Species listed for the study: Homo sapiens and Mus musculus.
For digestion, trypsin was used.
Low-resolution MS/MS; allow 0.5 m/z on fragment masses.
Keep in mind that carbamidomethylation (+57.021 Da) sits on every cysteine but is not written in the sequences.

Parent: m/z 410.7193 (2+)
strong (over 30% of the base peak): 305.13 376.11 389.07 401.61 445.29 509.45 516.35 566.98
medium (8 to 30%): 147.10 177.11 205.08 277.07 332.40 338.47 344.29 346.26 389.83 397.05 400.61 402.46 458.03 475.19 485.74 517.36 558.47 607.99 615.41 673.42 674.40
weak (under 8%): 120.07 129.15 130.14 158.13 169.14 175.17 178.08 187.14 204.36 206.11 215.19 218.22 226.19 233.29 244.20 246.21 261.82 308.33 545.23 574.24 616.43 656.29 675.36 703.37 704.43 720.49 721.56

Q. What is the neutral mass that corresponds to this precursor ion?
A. Neutral mass: 819.424 Da; formula: (m/z − 1.00728) × 2.

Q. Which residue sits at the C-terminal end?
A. Lysine, symbol K.

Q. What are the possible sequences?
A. [Carbamyl]-GGFAVQAK
Est. probability: 0.85

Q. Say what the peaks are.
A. 516.35 = y5, 305.13 = b3, 445.29 = y4, 376.11 = b4, 401.61 = precursor-H2O++, 517.36 = y5 M+1, 475.19 = b5, 346.26 = y3, 277.07 = a3, 147.10 = y1, 332.40 = y6++, 218.22 = y2, 120.07 = Imm-F, 703.37 = y7-NH3, 656.29 = b7-H2O, 720.49 = y7, 704.43 = y7-NH3 M+1, 721.56 = y7 M+1, 129.15 = y1-H2O

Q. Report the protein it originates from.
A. Ribosome biogenesis protein BRX1 homolog (BRIX1, Q8TDN6, Homo sapiens), residues 10 to 17.

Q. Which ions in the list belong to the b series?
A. b3, b4 and b5.